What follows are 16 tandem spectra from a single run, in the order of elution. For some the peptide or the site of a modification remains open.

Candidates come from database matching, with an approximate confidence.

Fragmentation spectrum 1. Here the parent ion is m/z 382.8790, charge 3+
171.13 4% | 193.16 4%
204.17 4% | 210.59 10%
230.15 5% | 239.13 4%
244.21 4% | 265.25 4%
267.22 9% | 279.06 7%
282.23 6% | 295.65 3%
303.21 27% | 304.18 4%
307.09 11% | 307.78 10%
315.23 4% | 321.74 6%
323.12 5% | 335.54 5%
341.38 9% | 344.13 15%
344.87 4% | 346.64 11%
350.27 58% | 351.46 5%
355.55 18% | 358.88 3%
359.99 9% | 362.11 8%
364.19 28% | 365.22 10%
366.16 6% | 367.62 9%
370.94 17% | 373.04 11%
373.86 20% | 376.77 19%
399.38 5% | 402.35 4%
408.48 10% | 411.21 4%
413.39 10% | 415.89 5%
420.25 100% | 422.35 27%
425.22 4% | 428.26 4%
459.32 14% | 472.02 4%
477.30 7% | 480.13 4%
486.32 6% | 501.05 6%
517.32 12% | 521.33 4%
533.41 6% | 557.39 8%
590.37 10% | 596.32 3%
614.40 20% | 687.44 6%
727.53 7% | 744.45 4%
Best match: [Carbamidomethyl]-LKEEGLLC[Carbamidomethyl]K (weak, 60%) or LK[Carbamidomethyl]EEGLLC[Carbamidomethyl]K (very weak, 10%)
Neutral mass: 1145.615 Da
Fragment annotation for the first candidate: 171.13 [b1], 267.22 [y4^2], 282.23 [b2-NH3], 295.65 [y5^2], 307.09 [y2], 307.78 [b5^2], 364.19 [b6^2], 420.25 [y3], 428.26 [b3], 533.41 [y4], 557.39 [b4], 590.37 [y5], 614.40 [b5], 727.53 [b6]

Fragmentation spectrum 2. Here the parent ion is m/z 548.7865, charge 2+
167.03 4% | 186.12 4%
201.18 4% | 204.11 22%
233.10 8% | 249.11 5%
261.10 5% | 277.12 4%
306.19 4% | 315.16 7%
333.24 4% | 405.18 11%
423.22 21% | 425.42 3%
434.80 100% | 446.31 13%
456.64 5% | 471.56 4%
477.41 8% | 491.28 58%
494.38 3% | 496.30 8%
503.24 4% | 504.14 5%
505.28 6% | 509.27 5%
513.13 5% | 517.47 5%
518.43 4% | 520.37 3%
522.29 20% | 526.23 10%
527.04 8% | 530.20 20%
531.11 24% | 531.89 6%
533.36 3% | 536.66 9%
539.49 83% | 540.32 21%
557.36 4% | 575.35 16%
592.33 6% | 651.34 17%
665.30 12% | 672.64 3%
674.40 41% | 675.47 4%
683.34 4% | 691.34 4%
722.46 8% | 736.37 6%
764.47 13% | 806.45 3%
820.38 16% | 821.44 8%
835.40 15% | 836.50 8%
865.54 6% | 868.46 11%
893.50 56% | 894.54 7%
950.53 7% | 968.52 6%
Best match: DLH[Carbamidomethyl]VEIEGK (moderate, 75%)
Neutral mass: 1095.558 Da
Fragment annotation: 186.12 [y2-H2O], 201.18 [a2], 204.11 [y2], 315.16 [y3-H2O], 333.24 [y3], 405.18 [b3-H2O], 423.22 [b3], 434.80 [y7^2], 446.31 [y4], 491.28 [y8^2], 522.29 [b4], 539.49 [p-H2O^2], 557.36 [y5-H2O], 575.35 [y5], 651.34 [b5], 674.40 [y6], 675.47 [y6+i], 764.47 [b6], 868.46 [y7], 893.50 [b7], 894.54 [b7+i], 950.53 [b8]

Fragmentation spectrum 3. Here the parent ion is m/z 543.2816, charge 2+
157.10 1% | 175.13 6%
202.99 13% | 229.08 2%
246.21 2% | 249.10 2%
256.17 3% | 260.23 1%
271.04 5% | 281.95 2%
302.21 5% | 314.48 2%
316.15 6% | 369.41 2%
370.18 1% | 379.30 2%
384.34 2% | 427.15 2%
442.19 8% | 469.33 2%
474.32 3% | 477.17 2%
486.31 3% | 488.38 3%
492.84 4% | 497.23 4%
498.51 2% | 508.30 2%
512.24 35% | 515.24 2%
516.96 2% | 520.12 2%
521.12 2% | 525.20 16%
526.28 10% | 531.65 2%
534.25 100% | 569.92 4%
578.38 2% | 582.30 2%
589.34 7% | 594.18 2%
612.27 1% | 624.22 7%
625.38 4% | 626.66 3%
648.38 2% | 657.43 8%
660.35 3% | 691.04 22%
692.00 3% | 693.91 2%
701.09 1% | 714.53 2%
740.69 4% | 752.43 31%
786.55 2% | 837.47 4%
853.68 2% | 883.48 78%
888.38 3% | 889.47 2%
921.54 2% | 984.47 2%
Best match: TTMYDTILK (very strong, 99%)
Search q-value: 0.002; Protein's organism: Bacillus subtilis; Neutral mass: 1084.549 Da; Specificity: one end was not made by the enzyme; Residues the ladder does not order: T6-I7, L8-K9
Fragment annotation: 175.13 [a2], 202.99 [b2], 260.23 [y2], 316.15 [b3-H2O], 442.19 [y7^2], 474.32 [y4], 492.84 [y8^2], 497.23 [b4], 534.25 [p-H2O^2], 589.34 [y5], 612.27 [b5], 752.43 [y6], 883.48 [y7], 984.47 [y8]

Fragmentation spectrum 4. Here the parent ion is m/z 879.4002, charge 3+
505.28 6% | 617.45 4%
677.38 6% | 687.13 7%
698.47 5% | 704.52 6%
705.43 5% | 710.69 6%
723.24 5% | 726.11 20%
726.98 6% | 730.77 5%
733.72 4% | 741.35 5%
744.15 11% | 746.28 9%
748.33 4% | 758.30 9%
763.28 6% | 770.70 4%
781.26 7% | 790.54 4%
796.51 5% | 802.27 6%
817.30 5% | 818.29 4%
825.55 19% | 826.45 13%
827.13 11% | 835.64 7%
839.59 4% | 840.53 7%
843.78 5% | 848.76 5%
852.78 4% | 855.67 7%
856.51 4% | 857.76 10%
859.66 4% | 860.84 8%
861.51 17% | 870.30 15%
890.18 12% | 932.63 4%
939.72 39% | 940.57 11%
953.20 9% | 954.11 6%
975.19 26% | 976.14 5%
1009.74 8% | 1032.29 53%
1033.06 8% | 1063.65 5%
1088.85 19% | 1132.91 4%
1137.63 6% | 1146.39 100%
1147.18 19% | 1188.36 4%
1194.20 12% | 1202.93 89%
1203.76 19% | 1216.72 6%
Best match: AC[Carbamidomethyl]IDLNAVEYNRPMEETM[Oxidation]TFSK at M+1 (weak, 55%) or AC[Carbamidomethyl]IDLNAVEYNRPM[Oxidation]EETMTFSK at M+1 (very weak, 30%) or AC[Carbamidomethyl]IDLNAVEYN[Deamidated]RPMEETM[Oxidation]TFSK (very weak, 15%)
Protein's organism: Bacillus subtilis; Neutral mass: 2635.179 Da (M+1 peak)
Fragment annotation for the first candidate: 726.11 [y18^3], 741.35 [b7-NH3], 744.15 [y12^2], 758.30 [b7], 825.55 [y13^2], 890.18 [y14^2], 939.72 [y15^2], 975.19 [y16^2], 1032.29 [y17^2], 1088.85 [y18^2], 1146.39 [y19^2], 1202.93 [y20^2]

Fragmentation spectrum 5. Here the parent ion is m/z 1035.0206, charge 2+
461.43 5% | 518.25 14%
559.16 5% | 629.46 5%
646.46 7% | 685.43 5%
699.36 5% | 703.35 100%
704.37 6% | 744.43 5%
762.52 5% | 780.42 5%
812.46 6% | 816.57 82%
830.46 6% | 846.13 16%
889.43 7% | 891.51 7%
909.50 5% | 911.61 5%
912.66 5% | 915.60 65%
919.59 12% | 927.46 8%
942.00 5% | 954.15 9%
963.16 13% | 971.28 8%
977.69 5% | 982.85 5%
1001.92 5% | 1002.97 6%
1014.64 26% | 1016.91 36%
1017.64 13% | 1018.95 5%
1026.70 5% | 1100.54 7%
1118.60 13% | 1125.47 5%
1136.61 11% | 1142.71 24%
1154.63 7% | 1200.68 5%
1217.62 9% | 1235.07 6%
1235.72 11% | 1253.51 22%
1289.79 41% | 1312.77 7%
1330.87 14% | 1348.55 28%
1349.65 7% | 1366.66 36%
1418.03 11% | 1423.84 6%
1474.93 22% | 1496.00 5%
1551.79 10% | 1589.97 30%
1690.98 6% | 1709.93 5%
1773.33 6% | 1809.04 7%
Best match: GSFSTN[Deamidated]GQFQVVIGQGTVNK (very strong, 98%)
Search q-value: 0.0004; Protein's organism: Bacillus subtilis; Neutral mass: 2068.027 Da; Residues the ladder does not order: G1-S2, N19-K20
Fragment annotation: 461.43 [y4], 518.25 [y5], 629.46 [y6-NH3], 646.46 [y6], 685.43 [y7-H2O], 703.35 [y7], 704.37 [y7+i], 762.52 [b8-H2O], 780.42 [b8], 816.57 [y8], 846.13 [y16^2], 889.43 [y17^2], 909.50 [b9-H2O], 915.60 [y9], 927.46 [b9], 954.15 [y18-H2O^2], 963.16 [y18^2], 1014.64 [y10], 1136.61 [b11-H2O], 1142.71 [y11], 1154.63 [b11], 1235.72 [b12-H2O], 1253.51 [b12], 1289.79 [y12], 1348.55 [b13-H2O], 1366.66 [b13], 1418.03 [y13], 1423.84 [b14], 1474.93 [y14], 1551.79 [b15], 1589.97 [y15], 1690.98 [y16], 1709.93 [b17], 1809.04 [b18]

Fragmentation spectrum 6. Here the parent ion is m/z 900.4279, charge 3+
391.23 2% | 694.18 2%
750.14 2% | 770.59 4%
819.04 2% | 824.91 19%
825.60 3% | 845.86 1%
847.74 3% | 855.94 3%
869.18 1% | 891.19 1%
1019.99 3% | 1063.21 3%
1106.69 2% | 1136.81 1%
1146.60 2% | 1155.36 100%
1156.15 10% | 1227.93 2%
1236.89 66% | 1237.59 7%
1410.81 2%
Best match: [Carbamidomethyl]-GIYPSSANYSTDLHSLGQYVQEGR (weak, 40%)
Neutral mass: 2698.262 Da
Fragment annotation: 391.23 [b3], 770.59 [y21^3], 824.91 [y22^3], 847.74 [b8], 1063.21 [y19^2], 1136.81 [y10], 1155.36 [y21^2], 1236.89 [y22^2]

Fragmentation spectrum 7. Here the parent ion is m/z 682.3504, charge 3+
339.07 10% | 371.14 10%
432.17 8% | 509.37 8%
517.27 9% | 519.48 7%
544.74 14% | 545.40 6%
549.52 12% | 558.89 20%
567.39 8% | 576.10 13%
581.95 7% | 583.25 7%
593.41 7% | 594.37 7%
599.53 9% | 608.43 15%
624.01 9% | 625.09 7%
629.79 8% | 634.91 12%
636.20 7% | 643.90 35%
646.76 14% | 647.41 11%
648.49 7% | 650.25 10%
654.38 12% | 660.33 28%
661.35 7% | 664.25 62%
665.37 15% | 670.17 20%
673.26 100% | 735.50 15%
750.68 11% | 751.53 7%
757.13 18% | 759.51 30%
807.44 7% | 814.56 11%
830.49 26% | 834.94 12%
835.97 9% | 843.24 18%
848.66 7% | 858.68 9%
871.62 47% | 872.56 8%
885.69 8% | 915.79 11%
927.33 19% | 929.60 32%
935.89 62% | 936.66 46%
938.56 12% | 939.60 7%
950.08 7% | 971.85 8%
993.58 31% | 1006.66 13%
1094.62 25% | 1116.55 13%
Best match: AGFTPEHNYVVAVDLGIDK (very strong, 99%)
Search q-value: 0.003; Protein's organism: Bacillus subtilis; Neutral mass: 2044.029 Da; Specificity: one end was not made by the enzyme; Residues the ladder does not order: A1-F3, P5-Y9, G16-K19
Fragment annotation: 432.17 [y4], 509.37 [b9^2], 545.40 [y5], 558.89 [b10^2], 599.53 [b11-H2O^2], 608.43 [b11^2], 634.91 [b12-H2O^2], 643.90 [b12^2], 660.33 [y6], 661.35 [y6+i], 759.51 [y7], 807.44 [b15^2], 830.49 [y8], 834.94 [y15^2], 885.69 [y16^2], 929.60 [y9], 1116.55 [b10]

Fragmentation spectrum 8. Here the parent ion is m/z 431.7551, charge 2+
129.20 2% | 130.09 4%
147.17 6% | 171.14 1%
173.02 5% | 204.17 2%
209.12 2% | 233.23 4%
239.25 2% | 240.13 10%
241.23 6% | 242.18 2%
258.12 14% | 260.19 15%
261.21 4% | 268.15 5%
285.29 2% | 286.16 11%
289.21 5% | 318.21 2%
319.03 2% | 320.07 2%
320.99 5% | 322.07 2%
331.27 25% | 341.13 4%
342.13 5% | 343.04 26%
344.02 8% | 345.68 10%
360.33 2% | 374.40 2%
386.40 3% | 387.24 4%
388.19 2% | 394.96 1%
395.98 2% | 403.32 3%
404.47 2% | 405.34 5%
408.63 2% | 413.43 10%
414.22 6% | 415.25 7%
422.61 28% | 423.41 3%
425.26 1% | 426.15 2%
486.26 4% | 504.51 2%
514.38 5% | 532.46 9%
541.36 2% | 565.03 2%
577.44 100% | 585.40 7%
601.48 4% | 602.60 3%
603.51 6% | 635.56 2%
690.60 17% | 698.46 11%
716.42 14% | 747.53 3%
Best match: N[Deamidated]GLFVALK (very strong, 99%)
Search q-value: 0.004; Protein's organism: Bacillus subtilis; Neutral mass: 861.496 Da; Residues the ladder does not order: F4-V5
Fragment annotation: 129.20 [y1-H2O], 130.09 [y1-NH3], 147.17 [y1], 173.02 [b2], 258.12 [a3], 260.19 [y2], 268.15 [b3-H2O], 286.16 [b3], 289.21 [y5^2], 331.27 [y3], 345.68 [y6^2], 415.25 [b4-H2O], 422.61 [p-H2O^2], 514.38 [b5-H2O], 532.46 [b5], 577.44 [y5], 585.40 [b6-H2O], 603.51 [b6], 690.60 [y6], 698.46 [b7-H2O], 716.42 [b7], 747.53 [y7]

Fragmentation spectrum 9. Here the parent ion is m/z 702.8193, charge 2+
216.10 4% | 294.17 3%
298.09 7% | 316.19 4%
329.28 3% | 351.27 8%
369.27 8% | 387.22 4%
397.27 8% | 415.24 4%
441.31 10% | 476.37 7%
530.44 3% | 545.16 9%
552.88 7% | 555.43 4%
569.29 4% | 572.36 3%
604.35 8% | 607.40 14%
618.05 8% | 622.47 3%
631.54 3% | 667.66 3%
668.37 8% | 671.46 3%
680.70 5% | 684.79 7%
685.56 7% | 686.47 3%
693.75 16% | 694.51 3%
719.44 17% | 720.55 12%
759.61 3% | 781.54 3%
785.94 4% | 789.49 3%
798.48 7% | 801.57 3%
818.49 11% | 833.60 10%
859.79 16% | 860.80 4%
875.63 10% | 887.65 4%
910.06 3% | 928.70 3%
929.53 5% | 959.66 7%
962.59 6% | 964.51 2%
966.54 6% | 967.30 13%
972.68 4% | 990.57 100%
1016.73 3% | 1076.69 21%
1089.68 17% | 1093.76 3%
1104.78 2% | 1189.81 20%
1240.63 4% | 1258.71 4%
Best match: EGEVN[Deamidated]GVDYFFK (very strong, 99%)
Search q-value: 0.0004; Protein's organism: Bacillus subtilis; Neutral mass: 1403.624 Da; Residues the ladder does not order: E1-E3, F11-K12
Fragment annotation: 294.17 [y2], 298.09 [b3-H2O], 316.19 [b3], 387.22 [a4], 397.27 [b4-H2O], 415.24 [b4], 441.31 [y3], 530.44 [b5], 545.16 [y9^2], 569.29 [b6-H2O], 604.35 [y4], 668.37 [b7-H2O], 693.75 [p-H2O^2], 719.44 [y5], 818.49 [y6], 875.63 [y7], 964.51 [b9], 990.57 [y8], 1089.68 [y9], 1240.63 [b11-H2O]

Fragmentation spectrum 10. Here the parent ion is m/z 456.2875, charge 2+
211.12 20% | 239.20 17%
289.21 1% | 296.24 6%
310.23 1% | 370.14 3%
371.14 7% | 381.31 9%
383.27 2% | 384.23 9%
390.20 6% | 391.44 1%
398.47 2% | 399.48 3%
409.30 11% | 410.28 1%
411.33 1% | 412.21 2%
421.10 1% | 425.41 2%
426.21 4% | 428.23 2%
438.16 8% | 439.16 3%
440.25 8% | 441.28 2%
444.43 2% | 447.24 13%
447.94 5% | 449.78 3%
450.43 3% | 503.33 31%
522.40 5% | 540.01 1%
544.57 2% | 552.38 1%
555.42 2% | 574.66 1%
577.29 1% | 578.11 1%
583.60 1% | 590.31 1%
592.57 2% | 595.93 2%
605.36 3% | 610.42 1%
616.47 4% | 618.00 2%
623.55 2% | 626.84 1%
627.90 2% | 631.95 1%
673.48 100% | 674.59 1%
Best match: [Delta:H(2)C(2)]-LVGIITNR (moderate, 80%)
Neutral mass: 910.560 Da
Fragment annotation: 211.12 [a2], 239.20 [b2], 296.24 [b3], 381.31 [a4], 390.20 [y3], 409.30 [b4], 410.28 [b4+i], 447.24 [p-H2O^2], 503.33 [y4], 522.40 [b5], 605.36 [b6-H2O], 616.47 [y5], 623.55 [b6], 673.48 [y6], 674.59 [y6+i]

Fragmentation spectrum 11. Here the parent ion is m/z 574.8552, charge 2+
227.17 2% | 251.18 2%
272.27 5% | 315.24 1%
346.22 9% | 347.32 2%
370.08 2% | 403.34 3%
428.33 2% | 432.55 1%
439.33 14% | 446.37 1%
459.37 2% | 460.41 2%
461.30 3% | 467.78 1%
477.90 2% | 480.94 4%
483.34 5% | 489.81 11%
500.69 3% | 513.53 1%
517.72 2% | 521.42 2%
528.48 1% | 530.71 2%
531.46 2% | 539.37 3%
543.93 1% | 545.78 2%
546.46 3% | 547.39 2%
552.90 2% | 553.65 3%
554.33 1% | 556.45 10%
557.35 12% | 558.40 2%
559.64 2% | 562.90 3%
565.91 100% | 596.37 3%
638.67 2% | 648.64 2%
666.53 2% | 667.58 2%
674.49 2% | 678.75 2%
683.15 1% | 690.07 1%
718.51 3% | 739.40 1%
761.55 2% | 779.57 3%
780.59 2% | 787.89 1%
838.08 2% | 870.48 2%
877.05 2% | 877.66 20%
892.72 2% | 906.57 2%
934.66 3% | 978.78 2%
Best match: GLTPLAILLTH (very strong, 99%)
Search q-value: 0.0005; Protein's organism: Bacillus subtilis; Neutral mass: 1147.696 Da; Specificity: one end was not made by the enzyme; Residues the ladder does not order: P4-A6, T10-H11
Fragment annotation: 272.27 [b3], 439.33 [y8^2], 480.94 [y9-H2O^2], 483.34 [y4], 489.81 [y9^2], 546.46 [y10^2], 565.91 [p-H2O^2], 596.37 [y5], 779.57 [b8], 877.66 [y8], 892.72 [b9]

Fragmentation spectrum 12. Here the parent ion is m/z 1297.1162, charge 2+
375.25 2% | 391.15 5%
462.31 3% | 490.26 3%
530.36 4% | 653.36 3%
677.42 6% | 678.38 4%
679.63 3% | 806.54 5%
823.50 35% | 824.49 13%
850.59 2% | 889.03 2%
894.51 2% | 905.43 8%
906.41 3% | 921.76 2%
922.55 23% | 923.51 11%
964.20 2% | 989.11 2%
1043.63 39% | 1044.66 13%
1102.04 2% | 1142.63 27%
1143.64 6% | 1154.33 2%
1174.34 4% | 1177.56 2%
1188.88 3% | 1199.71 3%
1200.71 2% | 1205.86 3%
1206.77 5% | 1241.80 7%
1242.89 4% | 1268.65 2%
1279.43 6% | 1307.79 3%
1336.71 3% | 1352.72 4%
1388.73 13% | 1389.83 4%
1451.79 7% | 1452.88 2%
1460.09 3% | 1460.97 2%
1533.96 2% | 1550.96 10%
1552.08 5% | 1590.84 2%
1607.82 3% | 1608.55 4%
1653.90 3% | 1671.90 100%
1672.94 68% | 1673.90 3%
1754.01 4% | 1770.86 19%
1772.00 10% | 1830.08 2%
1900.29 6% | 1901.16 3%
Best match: [Carbamidomethyl]-ADFVGFEVPDAFVVGYGLDYAER (weak, 60%) or AD[Carbamidomethyl]FVGFEVPDAFVVGYGLDYAER (very weak, 5%)
Neutral mass: 2592.218 Da
Fragment annotation for the first candidate: 375.25 [y3], 391.15 [b3], 462.31 [a4], 490.26 [b4], 653.36 [y5], 823.50 [y7 or b7], 894.51 [a8], 922.55 [b8], 923.51 [b8+i], 1043.63 [y9], 1044.66 [y9+i], 1142.63 [y10], 1143.64 [y10+i], 1177.56 [a11], 1205.86 [b11], 1241.80 [y11], 1242.89 [y11+i], 1352.72 [b12], 1388.73 [y12], 1389.83 [y12+i], 1451.79 [b13], 1452.88 [b13+i], 1550.96 [b14], 1552.08 [b14+i], 1607.82 [b15], 1653.90 [y15-H2O], 1671.90 [y15], 1672.94 [y15+i], 1770.86 [b16 or y16]

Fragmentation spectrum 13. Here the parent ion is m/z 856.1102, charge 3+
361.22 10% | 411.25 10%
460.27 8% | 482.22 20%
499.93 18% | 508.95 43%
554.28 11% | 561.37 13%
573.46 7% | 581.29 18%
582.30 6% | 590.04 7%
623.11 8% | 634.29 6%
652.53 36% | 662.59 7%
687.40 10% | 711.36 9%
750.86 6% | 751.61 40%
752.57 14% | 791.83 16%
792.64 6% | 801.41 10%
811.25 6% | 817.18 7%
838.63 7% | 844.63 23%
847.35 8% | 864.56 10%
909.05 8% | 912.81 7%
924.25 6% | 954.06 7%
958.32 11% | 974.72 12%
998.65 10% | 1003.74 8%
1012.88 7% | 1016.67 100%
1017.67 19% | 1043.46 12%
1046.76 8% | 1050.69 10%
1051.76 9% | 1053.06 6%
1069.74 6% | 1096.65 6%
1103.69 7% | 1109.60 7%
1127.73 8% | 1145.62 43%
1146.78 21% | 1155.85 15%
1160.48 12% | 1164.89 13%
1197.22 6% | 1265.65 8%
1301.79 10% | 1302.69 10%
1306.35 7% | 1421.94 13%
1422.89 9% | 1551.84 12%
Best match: [Delta:H(2)C(2)]-VLDGAVAVLDAQSGVEPQTETVWR (strong, 90%)
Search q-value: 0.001; Protein's organism: Bacillus subtilis; Neutral mass: 2565.309 Da; Residues the ladder does not order: V1-L2, D3-G4, V6-A7, D10-A11, P17-E20, W23-R24
Fragment annotation: 361.22 [y2], 411.25 [b4], 460.27 [y3], 482.22 [b5], 508.95 [y8^2], 561.37 [y4], 573.46 [y9^2], 581.29 [b6 or b12-H2O^2], 590.04 [b12^2], 623.11 [y10^2], 652.53 [b7], 711.36 [b15^2], 751.61 [b8], 752.57 [b8+i], 864.56 [b9], 958.32 [y17^2], 998.65 [y8-H2O], 1003.74 [b20^2], 1016.67 [y8], 1017.67 [y8+i], 1043.46 [y19^2], 1050.69 [b11], 1069.74 [y20-H2O^2], 1103.69 [b22^2], 1127.73 [y9-H2O], 1145.62 [y9], 1146.78 [y9+i], 1155.85 [y22-H2O^2], 1164.89 [y22^2], 1265.65 [b13], 1301.79 [y11], 1302.69 [y11+i], 1421.94 [b15], 1422.89 [b15+i]

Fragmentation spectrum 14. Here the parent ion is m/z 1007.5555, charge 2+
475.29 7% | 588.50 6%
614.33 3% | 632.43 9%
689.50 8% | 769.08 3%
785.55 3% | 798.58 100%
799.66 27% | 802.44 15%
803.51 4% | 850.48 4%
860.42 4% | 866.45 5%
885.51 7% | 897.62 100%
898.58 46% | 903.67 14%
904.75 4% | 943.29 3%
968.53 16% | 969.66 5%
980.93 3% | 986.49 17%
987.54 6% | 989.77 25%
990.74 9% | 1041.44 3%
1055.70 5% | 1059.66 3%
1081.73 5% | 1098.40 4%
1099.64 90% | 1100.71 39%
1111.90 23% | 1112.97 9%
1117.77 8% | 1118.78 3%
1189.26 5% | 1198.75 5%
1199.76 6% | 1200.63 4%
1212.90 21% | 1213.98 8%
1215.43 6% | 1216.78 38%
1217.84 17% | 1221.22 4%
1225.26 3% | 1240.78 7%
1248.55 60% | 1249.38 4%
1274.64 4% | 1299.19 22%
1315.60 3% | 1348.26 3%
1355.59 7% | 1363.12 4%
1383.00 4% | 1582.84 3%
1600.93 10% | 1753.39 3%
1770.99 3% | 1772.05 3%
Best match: [Carbamidomethyl]-DLFQAGLTTIVPIIGGGER (very weak, 35%)
Neutral mass: 2013.096 Da
Fragment annotation: 475.29 [y5], 588.50 [y6], 614.33 [b5-H2O], 632.43 [b5], 689.50 [b6], 785.55 [b7-NH3], 798.58 [y8], 799.66 [y8+i], 802.44 [b7], 803.51 [b7+i], 885.51 [b8-H2O], 897.62 [y9], 898.58 [y9+i], 903.67 [b8], 904.75 [b8+i], 986.49 [b9-H2O], 1099.64 [b10-H2O], 1100.71 [b10-H2O+i], 1111.90 [y11], 1112.97 [y11+i], 1117.77 [b10], 1118.78 [b10+i], 1198.75 [b11-H2O], 1199.76 [b11-NH3], 1200.63 [b11-NH3+i], 1212.90 [y12], 1213.98 [y12+i], 1216.78 [b11], 1217.84 [b11+i], 1383.00 [y14]

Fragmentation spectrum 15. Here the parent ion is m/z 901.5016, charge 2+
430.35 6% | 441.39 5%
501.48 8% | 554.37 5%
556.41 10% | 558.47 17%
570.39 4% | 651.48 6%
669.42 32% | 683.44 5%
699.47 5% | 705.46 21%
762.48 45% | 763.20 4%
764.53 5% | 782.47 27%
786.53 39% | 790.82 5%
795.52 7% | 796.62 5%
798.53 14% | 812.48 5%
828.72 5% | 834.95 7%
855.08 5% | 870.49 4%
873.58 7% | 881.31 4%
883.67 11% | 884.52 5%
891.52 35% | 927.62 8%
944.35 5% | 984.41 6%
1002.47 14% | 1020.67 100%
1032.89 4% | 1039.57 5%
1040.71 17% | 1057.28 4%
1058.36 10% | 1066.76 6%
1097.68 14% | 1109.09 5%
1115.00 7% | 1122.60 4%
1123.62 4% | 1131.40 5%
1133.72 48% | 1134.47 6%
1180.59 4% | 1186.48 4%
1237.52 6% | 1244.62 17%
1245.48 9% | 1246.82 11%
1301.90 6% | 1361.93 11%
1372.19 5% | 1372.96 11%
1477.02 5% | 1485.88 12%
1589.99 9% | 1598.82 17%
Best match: unassigned
Neutral mass: 1800.989 Da

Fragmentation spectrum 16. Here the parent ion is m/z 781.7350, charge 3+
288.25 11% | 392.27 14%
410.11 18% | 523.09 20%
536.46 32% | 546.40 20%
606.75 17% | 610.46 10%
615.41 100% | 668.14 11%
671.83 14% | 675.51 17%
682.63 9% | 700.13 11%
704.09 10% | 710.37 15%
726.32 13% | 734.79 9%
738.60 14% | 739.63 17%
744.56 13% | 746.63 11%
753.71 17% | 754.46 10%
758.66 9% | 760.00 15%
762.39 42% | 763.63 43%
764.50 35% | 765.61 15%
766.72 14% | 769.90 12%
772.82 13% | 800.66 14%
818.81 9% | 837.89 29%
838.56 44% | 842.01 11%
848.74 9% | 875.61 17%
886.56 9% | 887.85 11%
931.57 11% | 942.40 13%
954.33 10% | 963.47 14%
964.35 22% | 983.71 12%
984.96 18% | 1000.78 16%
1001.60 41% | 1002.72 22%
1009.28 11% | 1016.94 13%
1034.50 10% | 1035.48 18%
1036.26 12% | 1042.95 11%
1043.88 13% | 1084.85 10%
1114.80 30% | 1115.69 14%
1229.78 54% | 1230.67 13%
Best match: [Delta:H(2)C(2)]-ELDILEVYLPEQLSEEELR (moderate, 80%)
Neutral mass: 2342.183 Da
Fragment annotation: 288.25 [y2], 546.40 [y4], 610.46 [b5], 615.41 [y10^2], 675.51 [y5], 739.63 [b6], 744.56 [y12-H2O^2 or y6-H2O], 753.71 [y12^2], 762.39 [y6], 838.56 [b7], 875.61 [y7], 964.35 [b16^2], 983.71 [b8-H2O], 1001.60 [b8], 1002.72 [b8+i], 1114.80 [b9], 1115.69 [b9+i], 1229.78 [y10], 1230.67 [y10+i]

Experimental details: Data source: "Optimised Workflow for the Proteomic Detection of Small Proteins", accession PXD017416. Sample: Bacillus subtilis subsp. subtilis str. 168. Sample conditions: strain: 168 trp+; material: cells; extract: trypsin digest; method: LTQ Orbitrap Elite, CID. The peptides result from digestion with trypsin. Acquired with CID fragmentation. Fragment m/z values are accurate only to about 0.5.